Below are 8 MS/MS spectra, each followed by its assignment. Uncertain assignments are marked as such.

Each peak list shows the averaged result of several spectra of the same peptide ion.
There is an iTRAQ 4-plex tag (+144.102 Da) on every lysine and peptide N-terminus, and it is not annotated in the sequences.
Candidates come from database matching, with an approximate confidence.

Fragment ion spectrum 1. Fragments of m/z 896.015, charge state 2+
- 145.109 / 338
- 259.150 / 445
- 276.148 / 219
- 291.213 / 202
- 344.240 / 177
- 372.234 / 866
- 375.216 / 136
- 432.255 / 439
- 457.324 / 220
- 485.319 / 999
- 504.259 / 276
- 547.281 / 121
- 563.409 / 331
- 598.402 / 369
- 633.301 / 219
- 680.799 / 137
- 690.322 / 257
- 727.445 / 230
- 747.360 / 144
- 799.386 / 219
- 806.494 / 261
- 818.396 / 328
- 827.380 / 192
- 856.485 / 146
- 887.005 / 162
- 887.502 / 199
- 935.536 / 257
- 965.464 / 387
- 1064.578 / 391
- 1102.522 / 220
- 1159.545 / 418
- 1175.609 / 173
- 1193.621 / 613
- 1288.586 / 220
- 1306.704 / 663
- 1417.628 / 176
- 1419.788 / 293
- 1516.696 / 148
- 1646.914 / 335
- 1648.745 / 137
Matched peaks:
  291.213 y1 +K
  563.409 y2 +K
  806.494 y4 +NE
  935.536 y5 +E
  1064.578 y6 +E
  1193.621 y7 +E
  1306.704 y8 +L
  1419.788 y9 +L
  259.150 b1 +N
  372.234 b2 +I
  485.319 b3 +L
  598.402 b4 +L
  727.445 b5 +E
  856.485 b6 +E
  1175.609 y7-H2O
  344.240 a2
  457.324 a3
  887.005 p-H2O^2+
  887.502 p-NH3^2+
  145.109 cleaved tag
Interpretation: NILLEEENEKK (99%)

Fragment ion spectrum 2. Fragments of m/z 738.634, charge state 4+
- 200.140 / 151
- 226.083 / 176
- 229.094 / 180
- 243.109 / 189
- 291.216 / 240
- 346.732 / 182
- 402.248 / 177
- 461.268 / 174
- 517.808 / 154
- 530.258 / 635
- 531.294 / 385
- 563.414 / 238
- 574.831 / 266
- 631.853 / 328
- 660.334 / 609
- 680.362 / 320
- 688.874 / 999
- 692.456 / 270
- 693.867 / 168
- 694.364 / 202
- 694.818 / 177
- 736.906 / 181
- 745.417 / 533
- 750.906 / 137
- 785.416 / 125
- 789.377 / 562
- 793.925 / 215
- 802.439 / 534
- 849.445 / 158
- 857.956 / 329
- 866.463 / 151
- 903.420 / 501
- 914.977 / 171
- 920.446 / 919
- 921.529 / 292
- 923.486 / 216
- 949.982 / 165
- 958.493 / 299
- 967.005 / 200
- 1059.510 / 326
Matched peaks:
  291.216 y1 +K
  563.414 y2 +K
  692.456 y3 +E
  346.732 y3^2+
  921.529 y5 +ND
  461.268 y5^2+
  517.808 y6^2+ +I
  574.831 y7^2+ +N
  631.853 y8^2+ +N
  688.874 y9^2+ +N
  745.417 y10^2+ +I
  802.439 y11^2+ +N
  866.463 y12^2+ +Q
  923.486 y13^2+ +N
  967.005 y14^2+ +S
  680.362 y9-NH3^2+
  736.906 y10-NH3^2+
  793.925 y11-NH3^2+
  857.956 y12-NH3^2+
  914.977 y13-NH3^2+
  958.493 y14-NH3^2+
  229.094 NN internal
  243.109 NQ internal
  402.248 EK internal
Interpretation: TEEENKSNQNINNNINDEKK (99%)

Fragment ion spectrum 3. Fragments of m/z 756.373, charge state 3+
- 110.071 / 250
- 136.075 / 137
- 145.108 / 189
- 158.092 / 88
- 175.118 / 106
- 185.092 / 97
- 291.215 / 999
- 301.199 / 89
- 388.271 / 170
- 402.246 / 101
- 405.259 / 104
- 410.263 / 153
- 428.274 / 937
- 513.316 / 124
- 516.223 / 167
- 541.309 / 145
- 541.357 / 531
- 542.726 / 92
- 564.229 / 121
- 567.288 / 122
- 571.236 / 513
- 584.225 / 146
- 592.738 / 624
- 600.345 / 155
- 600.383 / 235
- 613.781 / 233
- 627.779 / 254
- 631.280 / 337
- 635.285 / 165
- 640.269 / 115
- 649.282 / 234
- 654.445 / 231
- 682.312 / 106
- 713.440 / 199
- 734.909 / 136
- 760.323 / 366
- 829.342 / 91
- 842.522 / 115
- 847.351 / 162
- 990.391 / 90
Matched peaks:
  291.215 y1 +K
  428.274 y2 +H
  541.357 y3 +I
  654.445 y4 +L
  842.522 y6 +ST
  631.280 b4
  760.323 b5 +E
  847.351 b6 +S
  410.263 y2-H2O
  829.342 b6-H2O
  110.071 H immonium
  145.108 cleaved tag
Interpretation: NEENESTTFDNSTLIHK (99%)

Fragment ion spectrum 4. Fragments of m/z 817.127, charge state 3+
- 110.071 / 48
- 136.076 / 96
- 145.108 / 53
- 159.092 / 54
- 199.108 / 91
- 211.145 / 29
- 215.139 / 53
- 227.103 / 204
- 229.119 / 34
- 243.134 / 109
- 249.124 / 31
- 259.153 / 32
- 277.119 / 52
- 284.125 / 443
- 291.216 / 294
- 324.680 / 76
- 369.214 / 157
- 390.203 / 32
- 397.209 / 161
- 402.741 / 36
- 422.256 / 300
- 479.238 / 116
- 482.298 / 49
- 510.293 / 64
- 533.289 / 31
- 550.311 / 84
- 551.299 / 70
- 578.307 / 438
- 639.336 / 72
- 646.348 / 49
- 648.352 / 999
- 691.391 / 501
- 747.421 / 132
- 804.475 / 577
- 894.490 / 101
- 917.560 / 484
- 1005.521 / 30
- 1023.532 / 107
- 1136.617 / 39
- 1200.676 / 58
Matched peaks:
  291.216 y1 +K
  422.256 y2 +M
  551.299 y3 +E
  648.352 y4 +P
  324.680 y4^2+
  747.421 y5 +V
  894.490 y6 +F
  1023.532 y7 +E
  1136.617 y8 +I
  259.153 b1 +N
  479.238 b3 +YG
  578.307 b4 +V
  691.391 b5 +I
  804.475 b6 +L
  917.560 b7 +L
  1200.676 b10 +PEG
  533.289 y3-H2O
  1005.521 y7-H2O
  550.311 a4
  199.108 PE-CO internal
  211.145 LP internal
  215.139 IE-CO internal
  227.103 PE internal
  243.134 IE internal
  249.124 EF-CO internal
  277.119 EF internal
  284.125 PEG internal
  390.203 IEF internal
  397.209 LPEG internal
  510.293 PEGLI internal
  639.336 PEGLIE internal
  136.076 Y immonium
  145.108 cleaved tag
Interpretation: NYGVILLPEGLIEFVPEMK (99%)

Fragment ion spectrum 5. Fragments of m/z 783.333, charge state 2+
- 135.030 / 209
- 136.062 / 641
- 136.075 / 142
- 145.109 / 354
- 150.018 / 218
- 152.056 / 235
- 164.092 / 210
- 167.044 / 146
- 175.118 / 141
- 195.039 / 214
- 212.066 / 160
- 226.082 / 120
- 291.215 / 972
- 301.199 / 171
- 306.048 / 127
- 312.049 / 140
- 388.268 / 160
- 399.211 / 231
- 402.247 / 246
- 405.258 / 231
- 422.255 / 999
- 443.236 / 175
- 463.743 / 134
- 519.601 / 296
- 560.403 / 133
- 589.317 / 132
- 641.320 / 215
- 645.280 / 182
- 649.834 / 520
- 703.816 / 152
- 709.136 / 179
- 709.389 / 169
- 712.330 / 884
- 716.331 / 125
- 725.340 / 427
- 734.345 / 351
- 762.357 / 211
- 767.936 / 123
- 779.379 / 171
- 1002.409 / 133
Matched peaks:
  291.215 y1 +K
  422.255 y2 +M
  779.379 y5 +QND
  762.357 y5-NH3
  645.280 y9-H2O^2+
  443.236 b3-H3PO4
  734.345 p-H3PO4^2+
  145.109 cleaved tag
Interpretation: NTT(+79.97)MDQNDMK (50%); or NT(+79.97)TMDQNDMK (40%)
The fragments leave the site open.

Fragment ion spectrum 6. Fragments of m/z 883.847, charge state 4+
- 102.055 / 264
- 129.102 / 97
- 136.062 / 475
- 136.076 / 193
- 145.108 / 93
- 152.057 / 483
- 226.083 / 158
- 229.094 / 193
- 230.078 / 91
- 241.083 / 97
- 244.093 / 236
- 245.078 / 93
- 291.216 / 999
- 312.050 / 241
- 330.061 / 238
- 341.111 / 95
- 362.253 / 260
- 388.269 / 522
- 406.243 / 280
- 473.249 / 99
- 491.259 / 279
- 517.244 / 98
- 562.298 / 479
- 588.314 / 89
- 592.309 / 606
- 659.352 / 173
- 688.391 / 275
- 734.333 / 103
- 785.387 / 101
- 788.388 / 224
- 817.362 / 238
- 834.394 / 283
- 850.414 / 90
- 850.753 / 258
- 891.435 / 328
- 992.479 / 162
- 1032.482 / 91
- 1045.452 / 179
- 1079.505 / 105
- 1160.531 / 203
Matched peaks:
  291.216 y1 +K
  406.243 y2 +D
  592.309 y4 +GE
  891.435 y7 +GNQ
  992.479 y8 +T
  1079.505 y9 +S
  491.259 b4
  562.298 b5 +A
  473.249 b4-H2O
  245.078 DE internal
  102.055 E immonium
  145.108 cleaved tag
Interpretation: STSAAS(+79.97)T(+79.97)SDEISGS(+79.97)EGPSTESTSTGNQGEDK (10%); or STSAAS(+79.97)T(+79.97)SDEISGSEGPS(+79.97)TESTSTGNQGEDK (10%); or STSAAS(+79.97)TSDEISGS(+79.97)EGPS(+79.97)TESTSTGNQGEDK (10%); or STSAAST(+79.97)S(+79.97)DEISGS(+79.97)EGPSTESTSTGNQGEDK (10%)
The fragments leave the site open.

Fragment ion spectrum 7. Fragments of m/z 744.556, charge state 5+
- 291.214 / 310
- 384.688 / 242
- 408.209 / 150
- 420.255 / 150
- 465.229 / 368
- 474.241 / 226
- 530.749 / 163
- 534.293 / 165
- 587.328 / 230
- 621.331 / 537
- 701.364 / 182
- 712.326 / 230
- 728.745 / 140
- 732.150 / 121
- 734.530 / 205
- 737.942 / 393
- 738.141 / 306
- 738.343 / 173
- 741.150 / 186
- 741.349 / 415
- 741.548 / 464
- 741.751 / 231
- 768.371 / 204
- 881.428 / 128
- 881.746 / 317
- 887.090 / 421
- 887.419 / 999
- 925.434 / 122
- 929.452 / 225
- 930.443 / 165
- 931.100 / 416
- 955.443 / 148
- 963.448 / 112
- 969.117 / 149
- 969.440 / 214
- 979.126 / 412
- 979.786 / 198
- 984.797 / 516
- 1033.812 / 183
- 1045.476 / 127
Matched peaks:
  291.214 y1 +K
  420.255 y2 +E
  534.293 y3 +N
  621.331 y4 +S
  768.371 y5 +M(+15.99)
  384.688 y5^2+
  887.090 y21^3+
  474.241 b3 +NQS
  587.328 b4 +I
  701.364 b5 +N
  929.452 b7 +NN
  741.150 p-NH3^5+
  930.443 p^4+
  741.349 p-NH3^5+ isotope
  741.548 p-NH3^5+ 2nd isotope
  741.751 p-NH3^5+ 3rd isotope
  887.419 y21^3+ isotope
Interpretation: NQSINNNMNNENADKNVPHLDQSAM(+15.99)SNEK (90%)

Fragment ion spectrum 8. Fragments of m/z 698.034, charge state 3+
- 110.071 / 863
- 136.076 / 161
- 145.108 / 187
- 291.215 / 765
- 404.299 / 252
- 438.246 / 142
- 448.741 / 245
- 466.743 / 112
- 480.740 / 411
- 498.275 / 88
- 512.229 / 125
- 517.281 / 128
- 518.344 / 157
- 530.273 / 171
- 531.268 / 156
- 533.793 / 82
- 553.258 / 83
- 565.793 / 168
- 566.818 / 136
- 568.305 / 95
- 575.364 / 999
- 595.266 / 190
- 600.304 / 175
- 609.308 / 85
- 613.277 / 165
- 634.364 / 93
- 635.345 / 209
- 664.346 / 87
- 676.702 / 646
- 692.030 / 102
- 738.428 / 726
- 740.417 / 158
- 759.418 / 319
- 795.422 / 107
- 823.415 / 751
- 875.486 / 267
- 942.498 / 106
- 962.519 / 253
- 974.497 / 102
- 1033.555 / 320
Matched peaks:
  291.215 y1 +K
  404.299 y2 +I
  518.344 y3 +N
  575.364 y4 +G
  738.428 y5 +Y
  875.486 y6 +H
  438.246 y6^2+
  962.519 y7 +S
  1033.555 y8 +A
  517.281 y8^2+
  566.818 y9^2+ +V
  635.345 y10^2+ +H
  740.417 y12^2+ +PL
  512.229 b3 +M(+15.99)GY
  613.277 b4 +T
  823.415 b6 +PL
  480.740 b7^2+ +H
  530.273 b8^2+ +V
  565.793 b9^2+ +A
  609.308 b10^2+ +S
  595.266 b4-H2O
  759.418 b6-CH4SO
  600.304 b10-H2O^2+
  795.422 a6
  676.702 p-CH4SO^3+
  692.030 p-H2O^3+
  110.071 H immonium
  136.076 Y immonium
  145.108 cleaved tag
Interpretation: M(+15.99)GYTPLHVASHYGNIK (99%)

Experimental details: The sample is from Plasmodium falciparum. Peptides were fragmented with HCD.